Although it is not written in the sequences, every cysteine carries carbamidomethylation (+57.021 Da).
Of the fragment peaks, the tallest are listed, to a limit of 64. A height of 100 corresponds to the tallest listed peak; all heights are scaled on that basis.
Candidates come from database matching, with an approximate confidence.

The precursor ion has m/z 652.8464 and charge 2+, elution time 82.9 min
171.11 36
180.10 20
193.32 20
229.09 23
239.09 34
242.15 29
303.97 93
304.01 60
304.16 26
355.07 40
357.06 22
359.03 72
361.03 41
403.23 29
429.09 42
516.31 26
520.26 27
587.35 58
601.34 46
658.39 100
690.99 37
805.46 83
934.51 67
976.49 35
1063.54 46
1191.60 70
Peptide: IGAEEFAALVRE
ID confidence: near certain
Theoretical neutral mass: 1303.6772 Da | Matched intensity: 48% | Backbone bonds with an ion: 10 of 11 | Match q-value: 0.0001 | Source protein: Parvalbumin 6 isoform X1 (pvalb6, A0AC58IIH2) | Species: Danio rerio | Neutral mass: 1303.678 Da
Peaks accounted for: 171.11 is b(2), 242.15 is b(3), 304.16 is y(2), 403.23 is y(3), 516.31 is y(4), 587.35 is y(5), 658.39 is y(6), 805.46 is y(7), 934.51 is y(8), 1063.54 is y(9), 1191.60 is y(11)

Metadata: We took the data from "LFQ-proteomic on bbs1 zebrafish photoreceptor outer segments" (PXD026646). The specimen is from Danio rerio. The sample: material: photoreceptor outer segments (retina); genotype: bbs1 knockout; time: adult, 5 months; extract: sucrose gradient enriched outer segments. The proteins were cleaved with trypsin. MS/MS on Q Exactive HF, fragmentation by HCD.